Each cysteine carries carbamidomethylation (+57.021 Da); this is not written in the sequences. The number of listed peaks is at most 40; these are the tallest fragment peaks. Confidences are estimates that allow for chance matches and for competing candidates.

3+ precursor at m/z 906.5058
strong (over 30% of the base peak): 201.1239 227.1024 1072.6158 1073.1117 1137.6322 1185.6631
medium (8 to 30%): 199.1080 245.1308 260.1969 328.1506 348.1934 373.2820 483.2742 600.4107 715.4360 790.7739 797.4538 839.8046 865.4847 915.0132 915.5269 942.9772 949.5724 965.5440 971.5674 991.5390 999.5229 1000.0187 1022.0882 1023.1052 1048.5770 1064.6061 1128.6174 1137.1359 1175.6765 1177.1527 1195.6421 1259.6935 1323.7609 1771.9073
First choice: SLFPETTIVRPAPIFGFEDNLLLK (high)
PTMs: none | Formula: C129H201N29O35 | Theoretical neutral mass: 2716.4840 Da | Matched intensity: 77% | Protein: Protein-lysine N-methyltransferase EFM5 (EFM5, A0A9N8RAT5) | Residues: 187-210 | Taxon: Gibberella zeae | Observed mass: 2716.496 Da
Peak labels: {"PE-28 internal": 199.1080, "b2": 201.1239, "PE internal": 227.1024, "FP internal": 245.1308, "y2": 260.1969, "PET internal": 328.1506, "b3": 348.1934, "y3": 373.2820, "y5": 600.4107, "y6": 715.4360, "y21^3+": 790.7739, "y22^3+": 839.8046, "y15^2+": 865.4847, "y16^2+": 915.0132, "y17^2+": 971.5674, "y8": 991.5390, "y18^2+": 1022.0882, "y9": 1048.5770, "y19^2+": 1072.6158, "y19^2+ isotope": 1073.1117, "y20-17^2+": 1128.6174, "y20^2+": 1137.1359, "y20^2+ isotope": 1137.6322, "y21-17^2+": 1177.1527, "y21^2+": 1185.6631, "y10": 1195.6421}

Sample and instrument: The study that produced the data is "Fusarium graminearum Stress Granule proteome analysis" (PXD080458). This one is from Fusarium graminearum. Experimental condition: extract: stress granule-enriched fraction. The digesting enzyme was trypsin. Data were collected on Q Exactive.